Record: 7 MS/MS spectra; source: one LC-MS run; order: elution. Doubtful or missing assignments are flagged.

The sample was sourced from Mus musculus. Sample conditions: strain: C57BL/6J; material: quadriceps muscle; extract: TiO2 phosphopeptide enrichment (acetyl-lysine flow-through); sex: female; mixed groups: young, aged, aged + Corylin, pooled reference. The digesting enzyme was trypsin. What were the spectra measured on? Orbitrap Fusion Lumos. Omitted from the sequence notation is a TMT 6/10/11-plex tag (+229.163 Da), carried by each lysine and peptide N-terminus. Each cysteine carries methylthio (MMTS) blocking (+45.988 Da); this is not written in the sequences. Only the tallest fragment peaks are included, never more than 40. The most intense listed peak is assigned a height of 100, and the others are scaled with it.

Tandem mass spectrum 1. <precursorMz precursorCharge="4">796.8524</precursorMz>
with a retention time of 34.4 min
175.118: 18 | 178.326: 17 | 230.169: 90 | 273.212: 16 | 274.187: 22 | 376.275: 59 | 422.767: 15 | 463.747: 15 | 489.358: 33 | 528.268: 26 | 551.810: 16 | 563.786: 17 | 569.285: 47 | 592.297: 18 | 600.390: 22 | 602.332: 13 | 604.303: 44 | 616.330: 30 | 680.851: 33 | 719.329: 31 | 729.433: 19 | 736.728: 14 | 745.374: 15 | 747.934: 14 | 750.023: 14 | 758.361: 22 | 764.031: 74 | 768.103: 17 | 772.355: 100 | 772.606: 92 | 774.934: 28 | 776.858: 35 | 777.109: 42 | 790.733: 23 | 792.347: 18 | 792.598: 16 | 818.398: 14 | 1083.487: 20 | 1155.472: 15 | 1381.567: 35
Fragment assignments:
| m/z | ion |
|---|---|
| 175.118 | y(1) |
| 230.169 | intact tag |
| 274.187 | y(2) |
| 463.747 | b(7) 2+ |
| 528.268 | b(8) 2+ |
| 563.786 | b(9) 2+ |
| 592.297 | b(10) 2+ |
| 604.303 | y(6) |
| 719.329 | y(7) |
| 772.355 | p-H3PO4 4+ |
| 772.606 | p-H3PO4 4+ M+1 |
| 792.347 | p-H2O 4+ |
| 792.598 | p-NH3 4+ |
| 818.398 | y(8) |
| 1155.472 | y(11) |
| 1381.567 | y(13) |
Call: RGPAEGEEAGPAERS(ph)PECSTVDGGSQ(deam)VR
Estimated confidence: 85%
Protein match: Protein phosphatase 1 regulatory subunit 12C (Ppp1r12c, Q3UMT1)

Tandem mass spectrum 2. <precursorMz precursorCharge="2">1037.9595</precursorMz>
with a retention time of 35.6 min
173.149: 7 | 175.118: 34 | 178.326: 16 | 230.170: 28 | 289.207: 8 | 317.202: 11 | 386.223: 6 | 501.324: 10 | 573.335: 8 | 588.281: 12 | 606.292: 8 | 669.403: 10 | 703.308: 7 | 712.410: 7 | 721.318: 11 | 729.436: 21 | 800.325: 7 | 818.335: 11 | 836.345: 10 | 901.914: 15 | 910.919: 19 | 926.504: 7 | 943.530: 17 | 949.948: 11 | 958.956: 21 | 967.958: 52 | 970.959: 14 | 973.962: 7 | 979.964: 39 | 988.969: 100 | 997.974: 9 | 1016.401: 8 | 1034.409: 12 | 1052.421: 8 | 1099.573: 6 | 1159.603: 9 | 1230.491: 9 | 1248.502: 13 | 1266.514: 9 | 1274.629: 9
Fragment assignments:
| m/z | ion |
|---|---|
| 175.118 | y(1) |
| 230.170 | intact tag |
| 289.207 | a(1) |
| 317.202 | b(1) |
| 386.223 | b(2)-H2O |
| 501.324 | y(4) |
| 588.281 | b(4)-H2O |
| 606.292 | b(4) |
| 703.308 | b(5)-H2O |
| 712.410 | y(6)-NH3 |
| 721.318 | b(5) |
| 729.436 | y(6) |
| 818.335 | b(6)-H2O |
| 836.345 | b(6) |
| 901.914 | b(15)-H3PO4 2+ |
| 926.504 | y(8)-NH3 |
| 943.530 | y(8) |
| 988.969 | p-H3PO4 2+ |
| 1034.409 | b(8)-H3PO4 |
| 1248.502 | b(10)-H3PO4 |
Call: SSSDDDT(ph)DVDVEGLRR
Estimated confidence: 95%
Protein match: Pre-B-cell leukemia transcription factor-interacting protein 1 (Pbxip1, Q3TVI8)
Termini: one end was not made by the enzyme

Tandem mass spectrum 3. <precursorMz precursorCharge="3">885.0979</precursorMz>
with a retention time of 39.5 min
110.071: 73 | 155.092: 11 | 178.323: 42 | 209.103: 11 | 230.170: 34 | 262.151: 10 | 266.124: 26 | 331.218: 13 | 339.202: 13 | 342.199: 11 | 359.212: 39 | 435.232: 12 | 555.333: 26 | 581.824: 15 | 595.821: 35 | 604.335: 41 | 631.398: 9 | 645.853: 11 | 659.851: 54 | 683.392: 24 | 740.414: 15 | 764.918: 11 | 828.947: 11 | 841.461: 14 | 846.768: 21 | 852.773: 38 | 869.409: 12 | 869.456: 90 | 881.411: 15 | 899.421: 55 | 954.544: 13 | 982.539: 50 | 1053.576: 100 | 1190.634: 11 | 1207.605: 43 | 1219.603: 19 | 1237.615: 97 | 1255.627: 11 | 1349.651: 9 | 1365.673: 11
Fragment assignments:
| m/z | ion |
|---|---|
| 110.071 | immonium H |
| 209.103 | int AH |
| 230.170 | intact tag |
| 266.124 | int HQ |
| 331.218 | a(1) |
| 339.202 | int QPL |
| 359.212 | b(1) |
| 555.333 | b(3) |
| 595.821 | b(9) 2+ |
| 659.851 | b(10) 2+ |
| 683.392 | b(4) |
| 740.414 | b(5) |
| 764.918 | b(12) 2+ |
| 828.947 | b(13) 2+ |
| 841.461 | a(6) |
| 869.456 | b(6) |
| 899.421 | y(9)-H3PO4 |
| 954.544 | a(7) |
| 982.539 | b(7) |
| 1053.576 | b(8) |
| 1190.634 | b(9) |
| 1237.615 | y(12)-H3PO4 |
| 1365.673 | y(13)-H3PO4 |
Call: EPVQGEIAHQPLQPTGPS(ph)SRES
Estimated confidence: 45%
Next best: EPVQGEIAHQPLQPTGPSS(ph)RES (45%); EPVQGEIAHQPLQPT(ph)GPSSRES (10%)
Same sequence; the site is what is uncertain.
Protein match: Histidine-rich calcium-binding protein (Hrc, Q9WVE4)

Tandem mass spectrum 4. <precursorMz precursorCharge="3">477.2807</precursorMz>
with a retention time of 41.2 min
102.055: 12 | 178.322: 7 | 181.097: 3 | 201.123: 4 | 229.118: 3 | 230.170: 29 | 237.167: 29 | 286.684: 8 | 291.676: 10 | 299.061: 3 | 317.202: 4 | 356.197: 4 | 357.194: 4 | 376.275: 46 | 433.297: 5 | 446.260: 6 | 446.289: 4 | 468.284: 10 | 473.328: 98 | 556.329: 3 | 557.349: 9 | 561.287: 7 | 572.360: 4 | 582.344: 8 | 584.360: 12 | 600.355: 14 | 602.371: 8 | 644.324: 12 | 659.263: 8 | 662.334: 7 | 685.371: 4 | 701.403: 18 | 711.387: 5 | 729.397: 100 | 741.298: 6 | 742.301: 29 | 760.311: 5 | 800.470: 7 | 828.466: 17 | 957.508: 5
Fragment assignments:
| m/z | ion |
|---|---|
| 102.055 | immonium E |
| 201.123 | int EV-CO |
| 229.118 | int EV |
| 230.170 | intact tag |
| 237.167 | y(2) 2+ |
| 317.202 | b(1) |
| 376.275 | y(1) |
| 473.328 | y(2) |
| 572.360 | a(4) |
| 582.344 | b(4)-H2O |
| 584.360 | y(3)-H2O |
| 600.355 | b(4) |
| 602.371 | y(3) |
| 701.403 | a(5) |
| 711.387 | b(5)-H2O |
| 729.397 | b(5) |
| 800.470 | a(6) |
| 828.466 | b(6) |
| 957.508 | b(7) |
Call: SLS(-h2o)TEVEPK
Estimated confidence: 60%
Next best: SLST(-h2o)EVEPK (25%)
Same sequence; the site is what is uncertain.
Protein match: Testis-expressed protein 2 (Tex2, Q6ZPJ0)

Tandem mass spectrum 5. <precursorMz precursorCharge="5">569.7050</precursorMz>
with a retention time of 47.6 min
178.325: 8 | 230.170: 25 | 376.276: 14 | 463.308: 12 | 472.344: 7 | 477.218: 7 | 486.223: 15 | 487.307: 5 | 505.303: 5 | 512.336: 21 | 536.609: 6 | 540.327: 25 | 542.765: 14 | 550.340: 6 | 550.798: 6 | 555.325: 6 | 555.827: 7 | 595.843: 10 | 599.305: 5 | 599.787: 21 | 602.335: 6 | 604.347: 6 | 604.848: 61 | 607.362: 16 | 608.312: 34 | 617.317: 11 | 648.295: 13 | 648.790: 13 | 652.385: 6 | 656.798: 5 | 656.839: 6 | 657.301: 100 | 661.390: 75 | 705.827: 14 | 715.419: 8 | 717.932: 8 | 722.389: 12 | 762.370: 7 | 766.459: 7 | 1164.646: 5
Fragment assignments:
| m/z | ion |
|---|---|
| 230.170 | intact tag |
| 376.276 | y(1) |
| 463.308 | y(2) |
| 477.218 | b(6)-H2O 2+ |
| 486.223 | b(6) 2+ |
| 487.307 | int EK |
| 540.327 | y(6) 2+ |
| 542.765 | b(7) 2+ |
| 550.340 | y(3) |
| 550.798 | b(8)-H3PO4 2+ |
| 595.843 | y(7)-H2O 2+ |
| 599.787 | b(8) 2+ |
| 602.335 | int EKN(deam) |
| 604.848 | y(7) 2+ |
| 607.362 | y(4) |
| 608.312 | b(9)-H3PO4 2+ |
| 648.295 | b(9)-H2O 2+ |
| 648.790 | b(9)-NH3 2+ |
| 652.385 | y(8)-H2O 2+ |
| 656.839 | b(10)-H3PO4 2+ |
| 657.301 | b(9) 2+ |
| 705.827 | b(10) 2+ |
| 715.419 | int IEKN(deam) |
| 717.932 | y(9) 2+ |
| 722.389 | y(5) |
| 762.370 | b(11) 2+ |
| 766.459 | y(10) 2+ |
Call: SRSTT(ph)ELNDPLIEKN(deam)GSSK
Estimated confidence: 90%
Protein match: LIM domain only 7 (Lmo7, A0AAQ4VMW3)

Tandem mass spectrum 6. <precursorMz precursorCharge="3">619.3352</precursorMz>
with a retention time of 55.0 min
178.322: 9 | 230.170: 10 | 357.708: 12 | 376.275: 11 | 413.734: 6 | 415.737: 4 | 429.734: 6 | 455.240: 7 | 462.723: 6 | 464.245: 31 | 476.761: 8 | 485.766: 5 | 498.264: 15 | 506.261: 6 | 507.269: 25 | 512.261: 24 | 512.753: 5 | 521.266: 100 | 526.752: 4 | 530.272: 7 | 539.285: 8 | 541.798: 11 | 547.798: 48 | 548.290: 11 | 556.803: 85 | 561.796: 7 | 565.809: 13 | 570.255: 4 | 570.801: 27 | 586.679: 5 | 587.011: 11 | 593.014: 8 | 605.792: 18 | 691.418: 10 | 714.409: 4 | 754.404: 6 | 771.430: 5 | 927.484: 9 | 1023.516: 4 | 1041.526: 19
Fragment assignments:
| m/z | ion |
|---|---|
| 230.170 | intact tag |
| 376.275 | y(1) |
| 413.734 | b(5)-H3PO4 2+ |
| 462.723 | b(5) 2+ |
| 526.752 | b(6) 2+ |
| 539.285 | a(2) |
| 586.679 | p-H3PO4 3+ |
| 691.418 | y(4) |
Call: RT(ph)LEDQLSEVK
Estimated confidence: 60%

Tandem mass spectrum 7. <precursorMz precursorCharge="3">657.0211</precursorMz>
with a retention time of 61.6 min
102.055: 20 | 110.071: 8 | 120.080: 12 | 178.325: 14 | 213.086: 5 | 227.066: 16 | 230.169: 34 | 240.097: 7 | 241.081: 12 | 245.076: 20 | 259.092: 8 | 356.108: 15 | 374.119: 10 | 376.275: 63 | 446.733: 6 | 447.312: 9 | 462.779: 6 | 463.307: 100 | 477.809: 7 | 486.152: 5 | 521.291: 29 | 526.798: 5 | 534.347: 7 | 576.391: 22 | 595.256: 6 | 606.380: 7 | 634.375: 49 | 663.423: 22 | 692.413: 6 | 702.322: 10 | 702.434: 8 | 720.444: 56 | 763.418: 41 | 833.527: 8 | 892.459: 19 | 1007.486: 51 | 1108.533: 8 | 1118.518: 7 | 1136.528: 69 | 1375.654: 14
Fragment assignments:
| m/z | ion |
|---|---|
| 102.055 | immonium E |
| 120.080 | immonium F |
| 227.066 | int ED-H2O |
| 230.169 | intact tag |
| 241.081 | int EE-H2O |
| 245.076 | int ED |
| 259.092 | int EE |
| 356.108 | int EED-H2O |
| 374.119 | int EED |
| 376.275 | y(1) |
| 521.291 | b(3) |
| 576.391 | y(3) |
| 606.380 | a(4) |
| 634.375 | b(4) |
| 663.423 | y(4) |
| 702.434 | y(5)-H2O |
| 720.444 | y(5) |
| 763.418 | b(5) |
| 833.527 | y(6) |
| 892.459 | b(6) |
| 1007.486 | b(7) |
| 1108.533 | a(8) |
| 1118.518 | b(8)-H2O |
| 1136.528 | b(8) |
| 1375.654 | b(11)-H2O |
Call: SGFIEEDELGSSLK
Estimated confidence: 75%